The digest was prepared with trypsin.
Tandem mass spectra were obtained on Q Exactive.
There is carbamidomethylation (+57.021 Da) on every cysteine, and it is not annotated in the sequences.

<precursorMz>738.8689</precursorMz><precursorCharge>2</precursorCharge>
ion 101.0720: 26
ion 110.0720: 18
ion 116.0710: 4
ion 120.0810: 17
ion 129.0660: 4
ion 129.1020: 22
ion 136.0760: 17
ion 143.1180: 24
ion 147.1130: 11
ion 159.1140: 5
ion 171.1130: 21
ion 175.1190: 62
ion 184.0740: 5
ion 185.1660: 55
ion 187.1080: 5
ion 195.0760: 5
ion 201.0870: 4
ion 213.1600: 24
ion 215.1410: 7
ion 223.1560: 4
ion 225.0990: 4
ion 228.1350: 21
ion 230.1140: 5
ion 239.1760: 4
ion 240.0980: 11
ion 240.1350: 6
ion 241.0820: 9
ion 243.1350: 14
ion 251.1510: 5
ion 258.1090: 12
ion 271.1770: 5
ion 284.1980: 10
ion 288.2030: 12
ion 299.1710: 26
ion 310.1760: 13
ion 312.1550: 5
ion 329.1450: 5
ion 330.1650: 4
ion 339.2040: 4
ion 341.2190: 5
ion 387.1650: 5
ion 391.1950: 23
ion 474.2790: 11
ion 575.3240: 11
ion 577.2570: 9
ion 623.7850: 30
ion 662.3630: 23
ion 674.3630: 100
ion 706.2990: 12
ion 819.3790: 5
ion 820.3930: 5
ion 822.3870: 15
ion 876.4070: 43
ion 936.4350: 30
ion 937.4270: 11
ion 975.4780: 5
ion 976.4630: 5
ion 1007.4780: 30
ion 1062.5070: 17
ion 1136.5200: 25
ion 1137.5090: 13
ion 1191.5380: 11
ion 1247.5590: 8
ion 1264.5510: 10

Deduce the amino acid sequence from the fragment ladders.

Since the precursor at m/z 738.8689 has charge 2+, its neutral mass is 1475.723 Da.

y series from the C-terminal end, starting value H2O + H+ (19.018):
y1 175.1190: +156.1012 = R
y2 288.2030: +113.0840 = L/I
y3 474.2790: +186.0760 = W
y4 575.3240: +101.0450 = T
y5 662.3630: +87.0390 = S
y6 822.3870: +160.0240 = C(+57.02)
y7 936.4350: +114.0480 = N
y8 1007.4780: +71.0430 = A
y9 1136.5200: +129.0420 = E
Spacing between the final y ion and MH+: 340.21 = an unresolved gap

Series: b; read from: N-terminus; start: a proton (1.007):
b2 213.1600: +212.1527 = perhaps L/I + V (order unknown)
b3 341.2190: +128.0590 = Q

These steps get as far as [212.1527 Da]QEANCSTWLR, leaving the gaps open. Mass does not tell L from I, so L stands for either.

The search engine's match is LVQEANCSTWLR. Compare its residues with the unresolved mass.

212.1527 Da is LV, whose residues add up to 212.152.
Peptide mass: 1475.719 Da (calculated).

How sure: 99%
Matched peaks: y1 175.1190, y2 288.2030, y3 474.2790, y4 575.3240, y5 662.3630, y6 822.3870, y7 936.4350, y8 1007.4780, y9 1136.5200, y10 1264.5510, b2 213.1600, b3 341.2190, y2-NH3 271.1770, y10-NH3 1247.5590, y10-H2O++ 623.7850, a2 185.1660, int(QEA) 329.1450, Imm-Q 101.0720